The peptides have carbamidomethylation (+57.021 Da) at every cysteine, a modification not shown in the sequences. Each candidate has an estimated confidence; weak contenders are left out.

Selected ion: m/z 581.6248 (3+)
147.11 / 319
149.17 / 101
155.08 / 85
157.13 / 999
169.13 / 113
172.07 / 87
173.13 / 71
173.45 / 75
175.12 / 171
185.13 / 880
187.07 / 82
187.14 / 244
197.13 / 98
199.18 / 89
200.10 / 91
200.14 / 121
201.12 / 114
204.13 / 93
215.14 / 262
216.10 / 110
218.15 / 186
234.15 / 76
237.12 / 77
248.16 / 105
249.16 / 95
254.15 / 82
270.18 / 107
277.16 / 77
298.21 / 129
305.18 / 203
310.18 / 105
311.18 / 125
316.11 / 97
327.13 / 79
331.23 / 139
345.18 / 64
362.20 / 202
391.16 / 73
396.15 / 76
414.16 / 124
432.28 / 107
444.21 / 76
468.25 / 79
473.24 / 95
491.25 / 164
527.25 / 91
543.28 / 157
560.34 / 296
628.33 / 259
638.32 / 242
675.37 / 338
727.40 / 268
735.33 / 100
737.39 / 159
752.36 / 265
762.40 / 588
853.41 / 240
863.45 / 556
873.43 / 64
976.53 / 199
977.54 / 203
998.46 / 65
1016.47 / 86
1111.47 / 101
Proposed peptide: LAKGEEVYTNFENTK (0.99)
Modifications: none | Theoretical neutral mass: 1741.8523 Da | Error: +0.2 ppm | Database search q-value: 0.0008 | Observed mass: 1741.853 Da
Peak annotations:
147.11 y1
157.13 a2
185.13 b2
187.07 GE internal
200.14 AK internal
216.10 TN internal
237.12 y4-H2O^2+
248.16 y2
316.11 GEE internal
345.18 y3-NH3
362.20 y3
391.16 NFE internal
444.21 KGEE internal
473.24 y4-H2O
491.25 y4
628.33 b6
638.32 y5
727.40 b7
735.33 y6-NH3
752.36 y6
853.41 y7
873.43 b8-NH3
998.46 y8-H2O
1016.47 y8

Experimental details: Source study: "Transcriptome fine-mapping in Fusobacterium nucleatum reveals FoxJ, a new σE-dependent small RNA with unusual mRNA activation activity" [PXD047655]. The sample was obtained from Fusobacterium nucleatum subsp. nucleatum ATCC 23726. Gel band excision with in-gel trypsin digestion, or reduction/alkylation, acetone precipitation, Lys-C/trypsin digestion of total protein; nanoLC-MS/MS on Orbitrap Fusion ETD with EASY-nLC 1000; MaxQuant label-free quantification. Sample details: strain: ATCC 23726; material: cells; genome: NZ_CP028109.1. The protease used was trypsin. Fragmentation was carried out by HCD, with Orbitrap Fusion as the instrument.